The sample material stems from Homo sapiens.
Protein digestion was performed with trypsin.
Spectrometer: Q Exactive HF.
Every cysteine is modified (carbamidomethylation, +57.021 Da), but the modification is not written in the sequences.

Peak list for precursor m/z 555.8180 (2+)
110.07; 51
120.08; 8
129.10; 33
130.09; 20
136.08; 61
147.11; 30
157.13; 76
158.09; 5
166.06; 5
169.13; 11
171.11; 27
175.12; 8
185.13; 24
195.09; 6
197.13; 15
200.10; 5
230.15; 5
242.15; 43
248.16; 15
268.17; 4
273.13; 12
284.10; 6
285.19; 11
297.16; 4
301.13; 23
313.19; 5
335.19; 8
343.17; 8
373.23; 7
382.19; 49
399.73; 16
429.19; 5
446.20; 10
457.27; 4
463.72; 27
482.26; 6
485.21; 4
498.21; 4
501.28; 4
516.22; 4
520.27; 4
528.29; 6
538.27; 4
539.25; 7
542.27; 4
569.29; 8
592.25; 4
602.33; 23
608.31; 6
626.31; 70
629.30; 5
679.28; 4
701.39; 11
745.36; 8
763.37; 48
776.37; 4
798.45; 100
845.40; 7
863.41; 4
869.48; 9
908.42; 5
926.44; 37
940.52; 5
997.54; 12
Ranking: {"LGAAPVTQPTR": 0.99}
Modifications: none
Monoisotopic mass: 1109.6193 Da
Share of listed intensity explained: 27%
Bonds covered: 8 of 10
Species: Homo sapiens
Measured neutral mass: 1109.621 Da
Peak annotations:
110.07; 51 <none>
120.08; 8 <none>
129.10; 33 <none>
130.09; 20 <none>
136.08; 61 <none>
147.11; 30 <none>
157.13; 76 <none>
158.09; 5 <y1-NH3>
166.06; 5 <none>
169.13; 11 <none>
171.11; 27 <b2>
175.12; 8 <y1>
185.13; 24 <none>
195.09; 6 <none>
197.13; 15 <none>
200.10; 5 <GAA internal>
230.15; 5 <none>
242.15; 43 <b3>
248.16; 15 <none>
268.17; 4 <APV internal>
273.13; 12 <none>
284.10; 6 <none>
285.19; 11 <a4>
297.16; 4 <GAAP internal>
301.13; 23 <none>
313.19; 5 <b4>
335.19; 8 <none>
343.17; 8 <none>
373.23; 7 <none>
382.19; 49 <none>
399.73; 16 <y7++>
429.19; 5 <none>
446.20; 10 <none>
457.27; 4 <none>
463.72; 27 <none>
482.26; 6 <none>
485.21; 4 <none>
498.21; 4 <none>
501.28; 4 <y4>
516.22; 4 <none>
520.27; 4 <none>
528.29; 6 <none>
538.27; 4 <none>
539.25; 7 <none>
542.27; 4 <none>
569.29; 8 <none>
592.25; 4 <none>
602.33; 23 <y5>
608.31; 6 <none>
626.31; 70 <none>
629.30; 5 <none>
679.28; 4 <none>
701.39; 11 <y6>
745.36; 8 <none>
763.37; 48 <none>
776.37; 4 <none>
798.45; 100 <y7>
845.40; 7 <none>
863.41; 4 <none>
869.48; 9 <y8>
908.42; 5 <none>
926.44; 37 <none>
940.52; 5 <y9>
997.54; 12 <y10>